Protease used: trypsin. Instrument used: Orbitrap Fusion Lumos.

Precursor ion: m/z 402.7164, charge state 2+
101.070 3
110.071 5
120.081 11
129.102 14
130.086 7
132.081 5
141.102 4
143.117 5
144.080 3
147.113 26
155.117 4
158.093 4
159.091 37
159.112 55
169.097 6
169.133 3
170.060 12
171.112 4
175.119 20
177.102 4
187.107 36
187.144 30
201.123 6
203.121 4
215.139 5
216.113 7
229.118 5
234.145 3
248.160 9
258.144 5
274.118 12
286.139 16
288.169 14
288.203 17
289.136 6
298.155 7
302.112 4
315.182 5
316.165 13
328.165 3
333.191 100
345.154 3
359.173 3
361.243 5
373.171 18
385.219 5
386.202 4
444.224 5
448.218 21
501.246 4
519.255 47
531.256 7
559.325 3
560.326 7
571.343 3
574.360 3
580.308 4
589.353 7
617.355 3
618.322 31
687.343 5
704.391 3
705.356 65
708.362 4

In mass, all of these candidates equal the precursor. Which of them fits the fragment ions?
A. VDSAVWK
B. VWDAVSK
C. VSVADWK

Candidate C.

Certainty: confident, 99%
Annotated peaks:
mz,ion
129.102,y1-18
130.086,y1-17
143.117,internal VA-28
147.113,y1
159.091,imm(W)
159.112,a2
169.097,b2-18
171.112,internal VA
187.107,b2
258.144,internal SVA
274.118,internal DW-28
286.139,internal VAD
302.112,internal DW
315.182,y2-18
316.165,y2-17
333.191,y2
373.171,internal SVAD
448.218,y3
501.246,y4-18
519.255,y4
618.322,y5
687.343,y6-18
705.356,y6